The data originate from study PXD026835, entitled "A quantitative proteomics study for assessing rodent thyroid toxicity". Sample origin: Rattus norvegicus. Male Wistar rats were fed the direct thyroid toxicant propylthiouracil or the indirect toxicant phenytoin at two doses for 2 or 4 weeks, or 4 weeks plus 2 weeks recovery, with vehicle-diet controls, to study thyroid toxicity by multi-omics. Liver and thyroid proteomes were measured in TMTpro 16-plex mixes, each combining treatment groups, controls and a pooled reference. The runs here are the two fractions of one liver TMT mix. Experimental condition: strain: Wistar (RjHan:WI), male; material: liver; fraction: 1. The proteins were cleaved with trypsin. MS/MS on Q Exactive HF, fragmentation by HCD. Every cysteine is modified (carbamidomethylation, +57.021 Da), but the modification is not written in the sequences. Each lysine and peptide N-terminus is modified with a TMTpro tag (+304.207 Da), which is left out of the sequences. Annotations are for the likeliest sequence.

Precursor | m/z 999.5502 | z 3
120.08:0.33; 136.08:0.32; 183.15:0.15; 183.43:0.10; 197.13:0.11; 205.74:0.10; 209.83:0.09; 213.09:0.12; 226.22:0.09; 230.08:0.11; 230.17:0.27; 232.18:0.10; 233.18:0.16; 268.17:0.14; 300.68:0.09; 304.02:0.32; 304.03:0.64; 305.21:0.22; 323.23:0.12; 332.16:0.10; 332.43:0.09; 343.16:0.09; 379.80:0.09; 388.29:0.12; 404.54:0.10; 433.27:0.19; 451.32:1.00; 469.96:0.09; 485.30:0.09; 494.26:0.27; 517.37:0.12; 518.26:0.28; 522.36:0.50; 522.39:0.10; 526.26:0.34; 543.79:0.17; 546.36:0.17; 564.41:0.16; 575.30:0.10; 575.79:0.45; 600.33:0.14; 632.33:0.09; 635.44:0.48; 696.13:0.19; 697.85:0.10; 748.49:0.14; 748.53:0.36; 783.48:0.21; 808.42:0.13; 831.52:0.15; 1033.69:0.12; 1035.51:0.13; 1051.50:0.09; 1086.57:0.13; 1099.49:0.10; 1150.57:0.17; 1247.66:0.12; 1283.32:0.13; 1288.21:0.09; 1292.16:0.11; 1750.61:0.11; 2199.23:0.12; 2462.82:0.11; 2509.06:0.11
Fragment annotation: {"imm(F)": 120.08, "imm(Y)": 136.08, "tag ion": 305.21, "internal-NEV": 343.16, "b1": 433.27, "y1": 451.32, "y2": 522.36, "b2": 546.36, "y3": 635.44, "y4": 748.53, "b4": 808.42, "y7": 1033.69, "b6": 1051.50, "b7-64": 1086.57, "b7": 1150.57}
Shortlist:
#1 QLM[+15.9949]DNEVLMAFTSYATIILAK (99%)
Mods: oxidation on M3 | Theoretical neutral mass: 2995.6259 Da | Mass error: +0.9 ppm | Share of listed intensity explained: 36% | Backbone bonds with an ion: 10 of 20 | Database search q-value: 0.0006 | Protein: Microsomal glutathione S-transferase 1 (Mgst1, P08011) | Position in protein: 6-26 | Neutral mass: 2995.629 Da